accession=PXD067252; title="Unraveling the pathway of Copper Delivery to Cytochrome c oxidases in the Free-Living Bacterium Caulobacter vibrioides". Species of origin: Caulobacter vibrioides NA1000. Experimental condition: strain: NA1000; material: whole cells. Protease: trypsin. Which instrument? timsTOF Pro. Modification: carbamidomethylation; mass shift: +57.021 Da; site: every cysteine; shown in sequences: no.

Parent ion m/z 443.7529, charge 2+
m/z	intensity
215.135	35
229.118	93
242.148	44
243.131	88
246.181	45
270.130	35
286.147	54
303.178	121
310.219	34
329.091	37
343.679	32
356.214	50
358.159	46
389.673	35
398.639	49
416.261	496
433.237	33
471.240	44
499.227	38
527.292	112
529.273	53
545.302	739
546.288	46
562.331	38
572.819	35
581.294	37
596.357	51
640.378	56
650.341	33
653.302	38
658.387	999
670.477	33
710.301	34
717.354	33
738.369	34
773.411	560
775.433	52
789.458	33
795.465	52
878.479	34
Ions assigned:
416.261  y3
658.387  y5
773.411  y6
229.118  b2
358.159  b3
471.240  b4
640.378  y5-18
581.294  b5-18
242.148  LQ internal
243.131  EL internal
Top candidate: LDELQIR
Certainty: 60%
Other possibilities: LDELIQR, 25%
The peaks leave doubt about the order of one residue pair.
Observed mass: 885.491 Da